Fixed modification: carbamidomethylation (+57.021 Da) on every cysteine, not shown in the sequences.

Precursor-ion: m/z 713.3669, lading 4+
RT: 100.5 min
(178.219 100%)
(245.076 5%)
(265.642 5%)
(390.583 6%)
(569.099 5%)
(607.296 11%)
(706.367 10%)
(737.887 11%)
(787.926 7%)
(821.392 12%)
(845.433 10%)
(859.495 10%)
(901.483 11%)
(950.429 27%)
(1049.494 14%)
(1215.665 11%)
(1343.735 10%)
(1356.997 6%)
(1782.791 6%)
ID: HVQNQVDEVIDVMQENITK[+114.0429]VIER
Match confidence: 0.90
Modified residues: a diglycine remnant of ubiquitin on K19 | Elemental formula: C120H200N36O42S | Monoisotopic mass: 2849.4342 Da | Precursor mass error: +1.5 ppm | Matched intensity: 47% | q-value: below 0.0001 | Protein match: Vesicle-associated membrane protein 4 (VAMP4, O75379) | Residues: 55-77 | Precursor neutral mass: 2849.438 Da | Order taken from the database: H1-Q5, I10-V12, E15-I17, T18-R23
Assignments:
(178.219 100%) <n/a>
(245.076 5%) <internal-DE>
(265.642 5%) <n/a>
(390.583 6%) <n/a>
(569.099 5%) <n/a>
(607.296 11%) <b5>
(706.367 10%) <b6>
(737.887 11%) <y11 2+>
(787.926 7%) <n/a>
(821.392 12%) <b7>
(845.433 10%) <n/a>
(859.495 10%) <y6>
(901.483 11%) <y14 2+>
(950.429 27%) <b8>
(1049.494 14%) <b9>
(1215.665 11%) <y9>
(1343.735 10%) <y10>
(1356.997 6%) <n/a>
(1782.791 6%) <n/a>

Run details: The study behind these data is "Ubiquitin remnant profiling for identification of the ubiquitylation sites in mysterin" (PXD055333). Sample: Homo sapiens. Experimental condition: strain: HEK293T; material: cells; extract: K-ε-GG ubiquitin remnant peptide enrichment. The protein sample was treated with trypsin for digestion. Spectra from Orbitrap Fusion Lumos, fragmentation method HCD.